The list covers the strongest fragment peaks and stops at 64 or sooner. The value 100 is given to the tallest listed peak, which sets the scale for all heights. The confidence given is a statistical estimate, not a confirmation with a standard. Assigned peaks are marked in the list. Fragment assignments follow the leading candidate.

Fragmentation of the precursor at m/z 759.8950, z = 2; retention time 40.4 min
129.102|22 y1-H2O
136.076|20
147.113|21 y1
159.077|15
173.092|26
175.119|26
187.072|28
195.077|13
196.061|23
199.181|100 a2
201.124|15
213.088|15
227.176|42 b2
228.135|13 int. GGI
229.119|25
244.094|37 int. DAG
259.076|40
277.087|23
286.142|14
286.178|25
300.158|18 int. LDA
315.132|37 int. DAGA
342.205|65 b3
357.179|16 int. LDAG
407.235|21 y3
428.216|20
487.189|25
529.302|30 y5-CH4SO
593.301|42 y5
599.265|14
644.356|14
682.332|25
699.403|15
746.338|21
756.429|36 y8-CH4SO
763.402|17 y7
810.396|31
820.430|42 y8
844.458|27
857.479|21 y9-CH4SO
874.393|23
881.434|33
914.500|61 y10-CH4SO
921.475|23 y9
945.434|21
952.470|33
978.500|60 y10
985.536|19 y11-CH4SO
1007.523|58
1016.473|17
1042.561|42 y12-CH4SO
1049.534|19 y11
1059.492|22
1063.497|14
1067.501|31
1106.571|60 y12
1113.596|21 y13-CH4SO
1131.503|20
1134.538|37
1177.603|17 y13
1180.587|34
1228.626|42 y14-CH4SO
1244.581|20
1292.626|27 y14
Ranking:
1) ILDAGAGTGGIGEM(+15.99)LK | 0.99
Modifications: oxidation on M14; Theoretical neutral mass: 1517.7759 Da; Bond coverage: 11 of 15; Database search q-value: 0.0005; Neutral mass: 1517.775 Da
Looks chimeric with: EM(+15.99)LDAAQFYM(+15.99)NR (2+), giving y1 175.119, b2 277.087, y4 599.265, y5 746.338, y6 874.393, y7 945.434, y8 1016.473, y9 1131.503, y10 1244.581

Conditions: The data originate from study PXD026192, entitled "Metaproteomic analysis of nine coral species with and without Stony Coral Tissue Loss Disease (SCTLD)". Experimental condition: organism: Pseudodiploria clivosa; material: coral nubbin (tissue with skeleton). The sample was digested using trypsin. The peptides were measured on Orbitrap Fusion Lumos.